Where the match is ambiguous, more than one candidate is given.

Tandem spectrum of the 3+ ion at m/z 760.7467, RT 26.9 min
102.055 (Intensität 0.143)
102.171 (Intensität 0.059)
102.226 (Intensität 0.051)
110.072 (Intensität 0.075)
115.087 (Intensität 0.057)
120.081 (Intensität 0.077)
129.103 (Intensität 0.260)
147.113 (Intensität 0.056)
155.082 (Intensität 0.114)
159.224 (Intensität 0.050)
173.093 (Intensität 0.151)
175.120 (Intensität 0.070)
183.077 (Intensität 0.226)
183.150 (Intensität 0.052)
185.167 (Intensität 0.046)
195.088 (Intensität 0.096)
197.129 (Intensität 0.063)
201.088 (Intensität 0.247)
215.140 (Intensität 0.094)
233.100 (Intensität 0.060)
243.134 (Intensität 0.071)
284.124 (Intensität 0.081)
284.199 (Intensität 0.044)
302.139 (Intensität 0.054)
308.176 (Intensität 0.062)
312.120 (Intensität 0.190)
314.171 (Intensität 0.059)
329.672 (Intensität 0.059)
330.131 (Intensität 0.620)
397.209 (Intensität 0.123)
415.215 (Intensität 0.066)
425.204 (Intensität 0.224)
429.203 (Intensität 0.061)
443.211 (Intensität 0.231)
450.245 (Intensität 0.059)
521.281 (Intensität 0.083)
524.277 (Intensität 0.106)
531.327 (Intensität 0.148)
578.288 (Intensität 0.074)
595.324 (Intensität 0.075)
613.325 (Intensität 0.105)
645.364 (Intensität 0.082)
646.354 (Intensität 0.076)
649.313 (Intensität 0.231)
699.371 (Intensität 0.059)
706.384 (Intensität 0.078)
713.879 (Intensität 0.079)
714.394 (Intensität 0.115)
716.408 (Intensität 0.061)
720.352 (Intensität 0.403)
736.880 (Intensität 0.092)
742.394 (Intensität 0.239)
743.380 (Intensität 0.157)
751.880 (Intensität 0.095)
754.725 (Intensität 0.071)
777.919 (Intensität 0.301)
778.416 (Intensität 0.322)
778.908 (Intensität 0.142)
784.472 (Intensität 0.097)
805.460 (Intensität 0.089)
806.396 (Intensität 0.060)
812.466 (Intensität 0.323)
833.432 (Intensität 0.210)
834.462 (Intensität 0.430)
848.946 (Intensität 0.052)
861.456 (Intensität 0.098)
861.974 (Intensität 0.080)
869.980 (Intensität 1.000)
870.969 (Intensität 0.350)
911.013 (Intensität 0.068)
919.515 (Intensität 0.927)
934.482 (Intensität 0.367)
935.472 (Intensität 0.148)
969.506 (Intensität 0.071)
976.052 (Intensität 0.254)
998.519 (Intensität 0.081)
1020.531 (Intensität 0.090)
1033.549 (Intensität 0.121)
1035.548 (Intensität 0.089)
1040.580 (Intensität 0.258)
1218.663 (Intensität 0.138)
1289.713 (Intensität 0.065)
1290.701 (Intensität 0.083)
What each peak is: y1 = 175.120, y6 = 649.313, y7 = 720.352, y8 = 833.432, y9 = 934.482, y10 = 1033.549, y12 = 1218.663, y13 = 1289.713, y13(2+) = 645.364, y14(2+) = 713.879, y15(2+) = 742.394, y16(2+) = 777.919, y17(2+) = 834.462, y18(2+) = 869.980, y19(2+) = 919.515, y20(2+) = 976.052, y21(2+) = 1040.580, b2 = 201.088, b3 = 330.131, b4 = 443.211, b6 = 613.325, y18-NH3(2+) = 861.456, y19-NH3(2+) = 911.013, b2-H2O = 183.077, b3-H2O = 312.120, b4-H2O = 425.204, b5-H2O = 524.277, b6-H2O = 595.324, a1 = 102.055, a2 = 173.093, a3 = 302.139, int(GH) = 195.088, int(TI-H2O) = 197.129, int(TI) = 215.140, int(EI) = 243.134, int(IVA) = 284.199, int(AEI) = 314.171, immonium H = 110.072, y16(2+) 13C = 778.416
Candidate: EAEIVALAGHAGKVTIATNMAGR
Estimated probability: 99%
Calculated mass: 2279.2056 Da
Share of listed intensity explained: 67%
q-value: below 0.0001
Source protein: Protein translocase subunit SecA (secA, A0A4P6HRF0)
Protein positions: 469-491

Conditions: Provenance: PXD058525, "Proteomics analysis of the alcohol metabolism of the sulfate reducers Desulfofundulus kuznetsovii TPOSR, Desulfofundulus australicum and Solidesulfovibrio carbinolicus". Experimental condition: material: cells; genotype: wild type; treatment: electron donor: ethanol; dose: 20 mM; medium: sulfate basal medium with cobalt and vitamin B12; time: mid-exponential phase. Peptides were produced with trypsin as the protease. For these measurements the instrument was Orbitrap Exploris 480 and fragmentation was done by HCD.